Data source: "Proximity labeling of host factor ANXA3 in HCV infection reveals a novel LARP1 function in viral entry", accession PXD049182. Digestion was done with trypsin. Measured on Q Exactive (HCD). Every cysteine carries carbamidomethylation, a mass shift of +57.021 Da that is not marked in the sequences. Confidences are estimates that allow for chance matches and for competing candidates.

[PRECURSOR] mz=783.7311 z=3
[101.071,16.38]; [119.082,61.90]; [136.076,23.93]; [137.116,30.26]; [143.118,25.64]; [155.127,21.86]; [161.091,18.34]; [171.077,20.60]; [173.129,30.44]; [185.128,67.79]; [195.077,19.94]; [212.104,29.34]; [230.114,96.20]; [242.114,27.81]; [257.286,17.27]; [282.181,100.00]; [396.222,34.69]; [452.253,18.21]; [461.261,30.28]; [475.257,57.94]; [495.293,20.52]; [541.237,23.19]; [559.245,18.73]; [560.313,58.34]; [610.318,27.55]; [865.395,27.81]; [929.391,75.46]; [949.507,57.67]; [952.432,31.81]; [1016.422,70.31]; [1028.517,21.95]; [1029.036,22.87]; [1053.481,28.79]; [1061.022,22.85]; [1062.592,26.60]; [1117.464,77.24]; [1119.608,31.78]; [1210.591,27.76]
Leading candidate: TQTQR[Label:13C(6)15N(4)]PNLIGLTSGDM[Oxidation]DVNPR[Label:13C(6)15N(4)] (99%)
Theoretical neutral mass: 2348.1657 Da | Precursor error: +2.4 ppm | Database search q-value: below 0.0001 | Protein: RNA-binding protein 27 (RBM27, Q9P2N5) | Residues: 511-531 | Measured neutral mass: 2348.171 Da | Residues the ladder does not order: T1-Q2, T3-L8, G14-M16
Explained peaks: y1 (185.128), y2 (282.181), y3 (396.222), y4 (495.293), y5 (610.318), y8 (929.391), y9 (1016.422), y10 (1117.464), y10++ (559.245), b2 (230.114), b8 (949.507), b8++ (475.257), b9 (1062.592), b10 (1119.608), b10++ (560.313), y9-CH4SO (952.432), y10-CH4SO (1053.481), b2-H2O (212.104), Imm-Q (101.071)